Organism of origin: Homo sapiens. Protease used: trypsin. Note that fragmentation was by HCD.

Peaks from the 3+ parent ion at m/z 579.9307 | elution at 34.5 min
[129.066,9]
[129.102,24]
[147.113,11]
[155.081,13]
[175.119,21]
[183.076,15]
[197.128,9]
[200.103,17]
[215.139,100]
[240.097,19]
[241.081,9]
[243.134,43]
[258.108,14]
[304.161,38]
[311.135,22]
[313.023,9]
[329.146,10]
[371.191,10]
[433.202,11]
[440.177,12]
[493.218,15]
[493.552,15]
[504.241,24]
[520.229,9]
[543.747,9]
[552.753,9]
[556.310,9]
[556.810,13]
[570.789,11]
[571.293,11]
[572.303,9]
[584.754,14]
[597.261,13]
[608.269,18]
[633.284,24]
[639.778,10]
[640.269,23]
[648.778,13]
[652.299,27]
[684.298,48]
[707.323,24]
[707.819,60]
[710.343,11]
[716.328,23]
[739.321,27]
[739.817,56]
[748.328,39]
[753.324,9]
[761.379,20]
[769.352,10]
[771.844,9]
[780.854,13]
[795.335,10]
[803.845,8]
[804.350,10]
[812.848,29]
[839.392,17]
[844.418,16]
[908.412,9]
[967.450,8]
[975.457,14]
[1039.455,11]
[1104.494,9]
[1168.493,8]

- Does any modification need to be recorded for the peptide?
  Yes - oxidation on M8.

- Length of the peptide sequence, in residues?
  The peptide is 14 residues long.

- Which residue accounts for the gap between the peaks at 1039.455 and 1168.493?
  Between the peaks lies a gap of 129.038, matching glutamate (E), for which the residue mass is 129.043.

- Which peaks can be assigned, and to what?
  175.119 y1 +R, 304.161 y2 +E, 433.202 y3 +E, 504.241 y4 +A, 633.284 y5 +E, 761.379 y6 +K, 908.412 y7 +M[Oxidation], 1039.455 y8 +M, 520.229 y8++, 1168.493 y9 +E, 584.754 y9++, 648.778 y10++ +Q, 684.298 y11++ +A, 748.328 y12++ +Q, 812.848 y13++ +E, 243.134 b2 +LE, 371.191 b3 +Q, 844.418 y7-CH4SO, 975.457 y8-CH4SO, 1104.494 y9-CH4SO, 552.753 y9-CH4SO++, 639.778 y10-H2O++, 640.269 y10-NH3++, 652.299 y11-CH4SO++, 716.328 y12-CH4SO++, 739.321 y12-H2O++, 739.817 y12-NH3++, 780.854 y13-CH4SO++, 803.845 y13-H2O++, 215.139 a2, 200.103 QA internal, 240.097 EQ-H2O internal, 258.108 EQ internal, 311.135 EQA-H2O internal, 329.146 EQA internal, 804.350 y13-H2O++ isotope

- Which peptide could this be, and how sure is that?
  LEQAQEMM[Oxidation]KEAEER (fairly high, 95%)

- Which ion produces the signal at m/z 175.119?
  What appears at m/z 175.119 is y1, namely the last residue (R), charge 1+.

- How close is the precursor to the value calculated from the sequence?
  Computed m/z 579.9309, giving -0.4 ppm error.

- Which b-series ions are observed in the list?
  b2 and b3.